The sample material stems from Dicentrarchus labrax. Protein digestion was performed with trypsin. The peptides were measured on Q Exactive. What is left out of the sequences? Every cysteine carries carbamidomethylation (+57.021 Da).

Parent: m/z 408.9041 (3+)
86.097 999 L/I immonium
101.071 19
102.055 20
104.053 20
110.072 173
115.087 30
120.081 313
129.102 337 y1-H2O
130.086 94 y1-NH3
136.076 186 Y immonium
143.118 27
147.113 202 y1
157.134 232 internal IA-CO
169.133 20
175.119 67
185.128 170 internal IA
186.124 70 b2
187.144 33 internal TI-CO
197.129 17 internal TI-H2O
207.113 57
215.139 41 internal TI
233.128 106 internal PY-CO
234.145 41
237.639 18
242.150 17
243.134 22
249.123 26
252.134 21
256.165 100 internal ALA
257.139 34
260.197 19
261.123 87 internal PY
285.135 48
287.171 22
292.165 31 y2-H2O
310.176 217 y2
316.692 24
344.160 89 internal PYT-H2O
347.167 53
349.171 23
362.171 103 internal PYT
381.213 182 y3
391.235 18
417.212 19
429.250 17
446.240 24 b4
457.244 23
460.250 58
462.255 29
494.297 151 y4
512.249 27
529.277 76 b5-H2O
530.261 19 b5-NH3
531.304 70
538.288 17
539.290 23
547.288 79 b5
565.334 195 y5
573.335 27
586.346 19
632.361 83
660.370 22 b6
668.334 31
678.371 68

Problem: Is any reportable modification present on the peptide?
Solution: No, there is none to report.

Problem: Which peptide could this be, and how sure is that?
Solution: GKPYTIALAYK (confidence 99%)

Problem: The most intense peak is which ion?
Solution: What appears at m/z 86.097 is L/I immonium, namely the immonium ion of leucine or isoleucine.